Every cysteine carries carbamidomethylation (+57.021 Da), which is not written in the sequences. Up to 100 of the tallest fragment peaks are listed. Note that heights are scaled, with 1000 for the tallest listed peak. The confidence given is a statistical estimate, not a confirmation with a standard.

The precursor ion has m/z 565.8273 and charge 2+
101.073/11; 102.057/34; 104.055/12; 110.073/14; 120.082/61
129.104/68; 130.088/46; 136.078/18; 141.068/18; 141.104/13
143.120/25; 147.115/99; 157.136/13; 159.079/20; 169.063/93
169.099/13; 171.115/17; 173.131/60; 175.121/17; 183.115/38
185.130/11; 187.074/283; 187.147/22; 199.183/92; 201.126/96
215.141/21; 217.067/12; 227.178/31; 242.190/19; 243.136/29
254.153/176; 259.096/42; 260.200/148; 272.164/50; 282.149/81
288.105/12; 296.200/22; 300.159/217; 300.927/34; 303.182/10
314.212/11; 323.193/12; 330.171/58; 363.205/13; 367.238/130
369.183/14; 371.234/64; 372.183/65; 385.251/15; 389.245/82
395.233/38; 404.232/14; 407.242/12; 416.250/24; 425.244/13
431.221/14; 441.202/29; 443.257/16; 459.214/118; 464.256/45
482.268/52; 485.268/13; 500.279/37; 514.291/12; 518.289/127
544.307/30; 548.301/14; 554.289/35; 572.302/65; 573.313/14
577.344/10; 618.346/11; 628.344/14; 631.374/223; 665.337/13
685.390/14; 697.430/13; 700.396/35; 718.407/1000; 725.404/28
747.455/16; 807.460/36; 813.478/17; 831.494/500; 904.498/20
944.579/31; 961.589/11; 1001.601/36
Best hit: EGIISLEELK (confidence 0.99)
Mods: none
Formula: C50H87N11O18
Precursor mass error: +15.0 ppm
Intensity explained: 79%
Bond coverage: 9 of 9
Measured neutral mass: 1129.640 Da
Fragment assignments:
| m/z | ion |
|---|---|
| 718.41 | y_6 |
| 831.49 | y_7 |
| 187.07 | b_2 |
| 631.37 | y_5 |
| 300.16 | b_3 |
| 260.20 | y_2 |
| 518.29 | y_4 |
| 459.21 | int SLEE |
| 147.12 | y_1 |
| 201.13 | int IS |
| 169.06 | b_2-H2O |
| 199.18 | int II-CO |
| 389.25 | y_3 |
| 282.15 | b_3-H2O |
| 129.10 | y_1-H2O |
| 372.18 | int LEE |
| 371.23 | y_3-H2O |
| 173.13 | int IS-CO |
| 330.17 | int SLE |
| 482.27 | b_5-H2O |
| 272.16 | a_3 |
| 130.09 | y_1-NH3 |
| 259.10 | int EE |
| 395.23 | b_4-H2O |
| 183.12 | int IS-H2O |
| 500.28 | b_5 |
| 1001.60 | y_9 |
| 700.40 | y_6-H2O |
| 102.06 | a_1 |
| 227.18 | int II |
| 944.58 | y_8 |
| 243.14 | int LE |
| 143.12 | int GI-CO |
| 416.25 | y_7^2 |
| 296.20 | int IIS-H2O |
| 215.14 | int LE-CO |
| 159.08 | a_2 |
| 242.19 | y_2-H2O |
| 171.12 | int GI |
| 813.48 | y_7-H2O |
| 443.26 | int ISLE |
| 485.27 | int LEEL |
| 407.24 | y_7-H2O^2 |
| 314.21 | int IIS |

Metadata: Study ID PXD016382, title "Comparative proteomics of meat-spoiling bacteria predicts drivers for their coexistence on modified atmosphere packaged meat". Sample conditions: material: bacterial cells; medium: meat simulation medium; time: exponential growth phase. Digestion protease: trypsin. Instrument = Q Exactive HF-X; fragmentation = HCD.